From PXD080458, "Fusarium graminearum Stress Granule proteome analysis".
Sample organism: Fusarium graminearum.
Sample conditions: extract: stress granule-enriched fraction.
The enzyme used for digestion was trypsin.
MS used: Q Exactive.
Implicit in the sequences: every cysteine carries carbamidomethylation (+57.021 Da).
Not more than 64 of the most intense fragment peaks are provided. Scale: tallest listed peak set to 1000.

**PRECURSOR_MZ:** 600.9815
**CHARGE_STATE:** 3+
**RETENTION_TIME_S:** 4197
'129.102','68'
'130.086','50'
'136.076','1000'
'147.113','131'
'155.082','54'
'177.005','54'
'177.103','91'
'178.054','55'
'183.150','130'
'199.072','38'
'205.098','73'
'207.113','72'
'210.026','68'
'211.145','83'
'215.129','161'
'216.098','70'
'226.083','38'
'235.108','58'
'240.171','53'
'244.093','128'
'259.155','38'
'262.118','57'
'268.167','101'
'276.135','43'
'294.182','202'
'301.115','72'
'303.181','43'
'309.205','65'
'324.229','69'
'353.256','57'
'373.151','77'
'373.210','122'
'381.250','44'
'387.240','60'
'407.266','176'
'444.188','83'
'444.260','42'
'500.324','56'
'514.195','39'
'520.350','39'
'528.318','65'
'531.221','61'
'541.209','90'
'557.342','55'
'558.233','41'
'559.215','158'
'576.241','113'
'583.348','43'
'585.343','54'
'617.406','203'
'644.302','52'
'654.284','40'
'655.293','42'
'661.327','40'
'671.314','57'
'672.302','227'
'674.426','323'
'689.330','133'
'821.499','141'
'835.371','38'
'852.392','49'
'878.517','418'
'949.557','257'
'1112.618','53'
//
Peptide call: NEGFGALYAGFGPILFK (prob. 99%)
Modifications: none
Elemental formula: C88H125N19O22
Calculated monoisotopic mass: 1799.9247 Da
Precursor mass error: -1.1 ppm
Matched intensity: 76%
Bonds covered: 13 of 16
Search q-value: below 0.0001
From protein: Mitochondrial phosphate carrier protein (FUG_LOCUS55219, A0A4U9EVN5)
Taxon: Gibberella zeae
Precursor neutral mass: 1799.923 Da
Fragment assignments: y1-H2O (129.102) | y1-NH3 (130.086) | Y immonium (136.076) | y1 (147.113) | internal-GP (155.082) | internal-GF-CO (177.103) | internal-PI-CO (183.150) | internal-GF (205.098) | internal-YA-CO (207.113) | internal-PI (211.145) | a2 (216.098) | b2-H2O (226.083) | internal-YA (235.108) | b2 (244.093) | internal-GFG (262.118) | internal-GPI (268.167) | internal-FGA (276.135) | y2 (294.182) | b3 (301.115) | y5++ (309.205) | internal-PIL (324.229) | internal-GPIL (381.250) | y3 (407.266) | y4 (520.350) | b6-H2O (558.233) | b6-NH3 (559.215) | b6 (576.241) | y5 (617.406) | b7-H2O (671.314) | b7-NH3 (672.302) | y6 (674.426) | b7 (689.330) | y7 (821.499) | b8-NH3 (835.371) | b8 (852.392) | y8 (878.517) | y9 (949.557) | y10 (1112.618)